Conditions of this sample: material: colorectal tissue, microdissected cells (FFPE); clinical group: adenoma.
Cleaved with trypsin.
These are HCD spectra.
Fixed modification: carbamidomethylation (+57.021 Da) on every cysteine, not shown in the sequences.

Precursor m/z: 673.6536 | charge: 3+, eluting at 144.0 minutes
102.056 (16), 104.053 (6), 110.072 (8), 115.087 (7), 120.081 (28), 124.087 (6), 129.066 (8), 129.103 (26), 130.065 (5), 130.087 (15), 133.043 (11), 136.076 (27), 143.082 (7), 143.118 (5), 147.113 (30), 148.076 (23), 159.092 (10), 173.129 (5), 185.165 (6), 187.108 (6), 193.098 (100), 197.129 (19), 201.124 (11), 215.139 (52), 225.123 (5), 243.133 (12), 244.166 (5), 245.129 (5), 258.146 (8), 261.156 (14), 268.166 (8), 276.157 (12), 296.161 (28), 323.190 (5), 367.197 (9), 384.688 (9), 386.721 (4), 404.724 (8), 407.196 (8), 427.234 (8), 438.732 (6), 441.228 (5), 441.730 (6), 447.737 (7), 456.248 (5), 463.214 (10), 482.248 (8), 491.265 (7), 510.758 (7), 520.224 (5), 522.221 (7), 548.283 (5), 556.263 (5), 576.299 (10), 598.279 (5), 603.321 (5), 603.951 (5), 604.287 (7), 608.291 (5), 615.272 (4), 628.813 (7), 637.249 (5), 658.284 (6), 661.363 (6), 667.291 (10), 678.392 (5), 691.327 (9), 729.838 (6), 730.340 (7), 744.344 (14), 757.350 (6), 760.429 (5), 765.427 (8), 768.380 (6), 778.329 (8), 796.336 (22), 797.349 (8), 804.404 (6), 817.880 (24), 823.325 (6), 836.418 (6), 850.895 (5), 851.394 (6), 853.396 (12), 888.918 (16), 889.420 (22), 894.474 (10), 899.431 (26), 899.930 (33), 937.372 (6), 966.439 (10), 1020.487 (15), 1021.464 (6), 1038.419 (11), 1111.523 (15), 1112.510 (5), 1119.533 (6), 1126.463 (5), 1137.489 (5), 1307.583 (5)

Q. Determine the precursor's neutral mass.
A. 2017.939 Da; that is (m/z − 1.00728) times 3.

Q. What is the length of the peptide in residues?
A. A total of 18 residues.

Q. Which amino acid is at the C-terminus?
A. That is lysine (K).

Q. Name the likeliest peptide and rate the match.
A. EIAAFCAHVSELDLSDNK [secure]

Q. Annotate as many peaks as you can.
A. a_1 = 102.056, immonium H = 110.072, immonium F = 120.081, y_1-H2O = 129.103, y_1-NH3 = 130.087, immonium C(cam) = 133.043, y_1 = 147.113, a_2 = 215.139, b_2-H2O = 225.123, b_2 = 243.133, y_2 = 261.156, b_3-H2O = 296.161, b_4-H2O = 367.197, y_4 = 463.214, y_5 = 576.299, y_11^2+ = 628.813, y_6 = 691.327, y_13^2+ = 744.344, y_7 = 804.404, y_14^2+ = 817.880, y_15^2+ = 853.396, y_16^2+ = 888.918, y_16^2+ iso1 = 889.420, y_9 = 1020.487

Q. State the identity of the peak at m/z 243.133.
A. The ion observed at m/z 243.133 is b_2. It represents the first 2 residues (EI), charge 1+.

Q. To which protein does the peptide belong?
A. Tubulin-specific chaperone cofactor E-like protein (TBCEL, Q5QJ74), residues 68 to 85.

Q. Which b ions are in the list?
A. b2.

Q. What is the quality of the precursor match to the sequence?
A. m/z (calc) = 673.6544; error = -1.3 ppm.